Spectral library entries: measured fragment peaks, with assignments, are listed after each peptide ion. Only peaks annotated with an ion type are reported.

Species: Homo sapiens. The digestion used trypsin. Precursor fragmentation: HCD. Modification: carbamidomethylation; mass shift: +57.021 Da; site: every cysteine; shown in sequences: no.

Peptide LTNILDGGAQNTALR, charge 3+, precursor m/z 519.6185
574.332 100 y5
460.288 48 y4
200.140 47 internal NI-CO
175.119 45 y1
702.391 44 y6
359.240 43 y3
685.365 41 y6-NH3
329.183 41 b3
442.268 30 b4
187.144 28 a2
101.071 26 immonium Q
288.203 26 y2
216.098 25 internal TN
557.306 24 y5-NH3
414.271 22 a4
342.693 22 y6-H2O²⁺
215.139 21 b2
228.135 20 internal NI
311.171 20 b3-H2O
1002.498 18 y10
230.078 16 internal DGG
887.469 15 y9
784.422 14 b8
556.318 13 y5-H2O
197.129 12 b2-H2O
Probability: 99%